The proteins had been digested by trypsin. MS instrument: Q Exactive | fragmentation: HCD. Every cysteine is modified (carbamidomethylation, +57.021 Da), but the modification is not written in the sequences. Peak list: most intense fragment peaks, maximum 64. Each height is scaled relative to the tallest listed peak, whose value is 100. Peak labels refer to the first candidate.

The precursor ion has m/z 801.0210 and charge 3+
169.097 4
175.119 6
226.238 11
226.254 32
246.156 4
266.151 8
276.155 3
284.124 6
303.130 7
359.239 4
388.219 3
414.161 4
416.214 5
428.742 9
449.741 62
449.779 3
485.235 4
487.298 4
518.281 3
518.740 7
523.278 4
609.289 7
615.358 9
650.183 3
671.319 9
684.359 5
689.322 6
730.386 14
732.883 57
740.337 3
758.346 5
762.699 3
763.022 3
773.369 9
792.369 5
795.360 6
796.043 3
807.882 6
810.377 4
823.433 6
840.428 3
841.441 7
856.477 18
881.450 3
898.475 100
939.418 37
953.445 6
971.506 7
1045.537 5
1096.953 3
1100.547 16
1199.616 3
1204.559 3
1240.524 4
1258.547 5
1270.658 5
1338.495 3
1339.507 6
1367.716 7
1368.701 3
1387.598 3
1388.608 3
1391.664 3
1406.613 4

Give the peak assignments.
y1 at 175.119, y2 at 246.156, y3 at 359.239, y4 at 487.298, y5 at 615.358, y6 at 730.386, y8 at 898.475, y8 2+ at 449.741, y9 at 1045.537, y9 2+ at 523.278, y13 at 1391.664, y15 2+ at 773.369, b3 at 303.130, b4 at 416.214, b6 at 689.322, y8-NH3 at 881.450, y16-H3PO4 2+ at 807.882, b5-H2O at 485.235, b6-H2O at 671.319, b7-H3PO4 at 758.346, b13-H2O at 1338.495, a4 at 388.219, PA internal at 169.097, PAD internal at 284.124, PGSGD internal at 414.161

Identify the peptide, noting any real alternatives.
TSNLSWS(+79.97)PGSGDSFPADQQLAR
How sure: high